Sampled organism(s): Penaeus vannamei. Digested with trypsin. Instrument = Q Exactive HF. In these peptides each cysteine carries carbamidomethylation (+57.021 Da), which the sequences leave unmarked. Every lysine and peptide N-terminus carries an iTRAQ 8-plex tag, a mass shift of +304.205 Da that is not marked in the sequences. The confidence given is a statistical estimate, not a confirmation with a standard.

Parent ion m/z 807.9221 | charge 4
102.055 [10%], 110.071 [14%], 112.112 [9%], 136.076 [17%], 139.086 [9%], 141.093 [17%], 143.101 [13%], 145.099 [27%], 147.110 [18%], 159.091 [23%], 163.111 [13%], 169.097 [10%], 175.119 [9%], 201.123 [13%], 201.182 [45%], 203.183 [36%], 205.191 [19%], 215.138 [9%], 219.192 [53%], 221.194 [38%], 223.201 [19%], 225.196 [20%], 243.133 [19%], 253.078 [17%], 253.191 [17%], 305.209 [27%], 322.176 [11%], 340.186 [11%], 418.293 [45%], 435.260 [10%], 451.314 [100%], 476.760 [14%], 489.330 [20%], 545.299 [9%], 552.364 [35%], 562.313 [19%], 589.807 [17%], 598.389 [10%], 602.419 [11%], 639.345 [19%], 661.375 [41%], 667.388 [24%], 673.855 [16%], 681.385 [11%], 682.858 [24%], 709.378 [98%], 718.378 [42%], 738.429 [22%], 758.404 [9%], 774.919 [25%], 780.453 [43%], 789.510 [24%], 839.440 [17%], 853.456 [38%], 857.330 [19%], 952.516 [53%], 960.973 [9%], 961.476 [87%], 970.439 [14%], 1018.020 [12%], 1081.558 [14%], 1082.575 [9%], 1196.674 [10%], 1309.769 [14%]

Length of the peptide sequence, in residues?
23 amino acid residues.

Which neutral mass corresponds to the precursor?
Evaluating 4 × (m/z − 1.00728) gives 3227.659 Da.

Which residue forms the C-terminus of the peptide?
Lysine, symbol K.

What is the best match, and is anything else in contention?
RDNYVPEVSALEEDIIEVDADTK
Estimated probability: 0.99

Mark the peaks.
102.055 (Imm-E); 136.076 (Imm-Y); 215.138 (internal LE-CO); 243.133 (internal LE); 451.314 (y(1)); 476.760 (b(5)^2); 552.364 (y(2)); 589.807 (b(7)^2); 639.345 (b(8)^2); 667.388 (y(3)); 673.855 (b(9)-H2O^2); 682.858 (b(9)^2); 709.378 (b(10)-H2O^2); 718.378 (b(10)^2); 738.429 (y(4)); 774.919 (b(11)^2); 839.440 (b(12)^2); 853.456 (b(4)); 952.516 (b(5)); 961.476 (b(14)^2); 1018.020 (b(15)^2); 1081.558 (y(7))